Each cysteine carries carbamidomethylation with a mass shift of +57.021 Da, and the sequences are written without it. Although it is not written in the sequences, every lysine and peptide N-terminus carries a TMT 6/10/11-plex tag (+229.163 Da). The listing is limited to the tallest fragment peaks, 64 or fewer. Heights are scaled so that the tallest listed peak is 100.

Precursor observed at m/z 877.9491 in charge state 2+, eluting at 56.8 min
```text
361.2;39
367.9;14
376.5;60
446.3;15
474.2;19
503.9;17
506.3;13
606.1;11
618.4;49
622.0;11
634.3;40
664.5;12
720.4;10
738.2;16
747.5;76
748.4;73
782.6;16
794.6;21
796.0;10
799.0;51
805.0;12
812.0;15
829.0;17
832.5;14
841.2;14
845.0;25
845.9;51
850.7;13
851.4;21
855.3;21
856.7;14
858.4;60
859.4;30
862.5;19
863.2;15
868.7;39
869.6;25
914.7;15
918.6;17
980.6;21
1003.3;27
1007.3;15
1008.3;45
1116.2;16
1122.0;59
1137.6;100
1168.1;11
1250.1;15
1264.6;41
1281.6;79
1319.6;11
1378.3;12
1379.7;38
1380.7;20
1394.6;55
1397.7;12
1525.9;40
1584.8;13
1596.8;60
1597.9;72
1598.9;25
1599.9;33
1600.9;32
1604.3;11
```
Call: MICNMEELEK
P(correct): 99%
Modified residues: only the fixed ones
Calculated monoisotopic mass: 1753.8818 Da
Bonds covered: 7 of 9
Termini: one end was not made by the enzyme
Order not fixed by the main ion series: M5-E6, L8-E9
Fragment ions:
376.5  y1
618.4  y3
747.5  y4
1007.3  y6
1281.6  y8
1394.6  y9
361.2  b1
474.2  b2
634.3  b3
1008.3  b6
1137.6  b7
1379.7  b9
862.5  b5-17
446.3  a2
720.4  a4
851.4  a5
868.7  p-18^2
1380.7  b9+i

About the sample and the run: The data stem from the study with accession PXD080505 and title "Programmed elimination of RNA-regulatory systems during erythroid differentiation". The study covers Homo sapiens and Mus musculus. Conditions of this sample: material: sorted blood reticulocytes; method: TMT multiplexed, SPS-MS3 with FAIMS; fraction: BPRP fraction 04. The digest was prepared with trypsin. Frag. method: CID. Fragment masses are of low resolution, good to about 0.5 m/z.